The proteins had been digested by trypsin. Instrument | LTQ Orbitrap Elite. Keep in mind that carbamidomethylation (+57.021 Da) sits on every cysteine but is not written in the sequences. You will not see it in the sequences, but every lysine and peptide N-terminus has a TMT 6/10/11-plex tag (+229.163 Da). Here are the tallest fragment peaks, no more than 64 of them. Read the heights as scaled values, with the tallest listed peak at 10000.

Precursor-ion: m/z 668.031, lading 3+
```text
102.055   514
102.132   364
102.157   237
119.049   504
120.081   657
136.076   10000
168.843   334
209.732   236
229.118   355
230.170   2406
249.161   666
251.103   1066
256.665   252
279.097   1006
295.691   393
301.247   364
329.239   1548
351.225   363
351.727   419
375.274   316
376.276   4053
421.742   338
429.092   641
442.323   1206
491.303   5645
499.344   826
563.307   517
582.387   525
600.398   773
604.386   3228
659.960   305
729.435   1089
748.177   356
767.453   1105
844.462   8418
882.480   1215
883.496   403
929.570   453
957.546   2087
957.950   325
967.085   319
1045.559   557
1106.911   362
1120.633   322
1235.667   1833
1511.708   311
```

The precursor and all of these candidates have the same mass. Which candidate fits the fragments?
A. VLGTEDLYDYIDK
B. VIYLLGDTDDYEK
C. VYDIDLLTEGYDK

VLGTEDLYDYIDK, option A. Ion matches (b and y): 12 for A, 3 for B and 3 for C.

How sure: almost certain, 99%
Peak annotations: 102.055: Imm-E, 136.076: Imm-Y, 229.118: int(DL), 230.170: whole tag, 251.103: int(YD-CO), 279.097: int(YD), 301.247: a1, 329.239: b1, 376.276: y1, 442.323: b2, 491.303: y2, 499.344: b3, 582.387: b4-H2O, 600.398: b4, 604.386: y3, 729.435: b5, 767.453: y4, 844.462: b6, 882.480: y5, 957.546: b7